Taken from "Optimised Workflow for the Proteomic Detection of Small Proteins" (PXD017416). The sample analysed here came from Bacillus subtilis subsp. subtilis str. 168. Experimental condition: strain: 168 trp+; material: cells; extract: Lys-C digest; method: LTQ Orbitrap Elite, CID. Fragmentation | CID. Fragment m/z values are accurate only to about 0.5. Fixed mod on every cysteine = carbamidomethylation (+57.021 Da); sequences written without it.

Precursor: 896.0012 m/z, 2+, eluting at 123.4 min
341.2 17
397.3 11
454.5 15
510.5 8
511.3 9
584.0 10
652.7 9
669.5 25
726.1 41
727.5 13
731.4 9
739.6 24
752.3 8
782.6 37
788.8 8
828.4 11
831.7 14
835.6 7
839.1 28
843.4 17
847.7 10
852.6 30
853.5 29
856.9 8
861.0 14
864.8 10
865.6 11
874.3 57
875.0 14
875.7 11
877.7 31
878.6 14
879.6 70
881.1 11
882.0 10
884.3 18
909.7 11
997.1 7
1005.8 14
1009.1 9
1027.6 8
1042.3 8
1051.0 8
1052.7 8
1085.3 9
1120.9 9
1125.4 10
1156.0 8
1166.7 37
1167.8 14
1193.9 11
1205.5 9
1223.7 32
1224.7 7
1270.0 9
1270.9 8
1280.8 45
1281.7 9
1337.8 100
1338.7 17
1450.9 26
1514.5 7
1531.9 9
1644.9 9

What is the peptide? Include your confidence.
  (+43.01)-AIIIGGGPCGLSAAIHLK: 85%
  something else: 15%

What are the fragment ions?
  341.2 b3
  397.3 y3
  454.5 b4
  510.5 y4
  511.3 b5
  584.0 y11^2+
  669.5 y14^2+
  726.1 y15^2+
  739.6 y7
  782.6 y16^2+
  835.6 y8-NH3
  839.1 y17^2+
  852.6 y8
  909.7 y9
  1166.7 y11
  1167.8 y11 isotope
  1223.7 y12
  1224.7 y12 isotope
  1280.8 y13
  1337.8 y14
  1338.7 y14 isotope
  1450.9 y15
  1531.9 b16
  1644.9 b17

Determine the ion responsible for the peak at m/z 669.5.
m/z 669.5 = y14^2+; the last 14 residues (GGGPCGLSAAIHLK), charge 2+.

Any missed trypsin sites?
It has none.

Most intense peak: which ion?
Peak at m/z 1337.8, assigned y14: the last 14 residues (GGGPCGLSAAIHLK), charge 1+.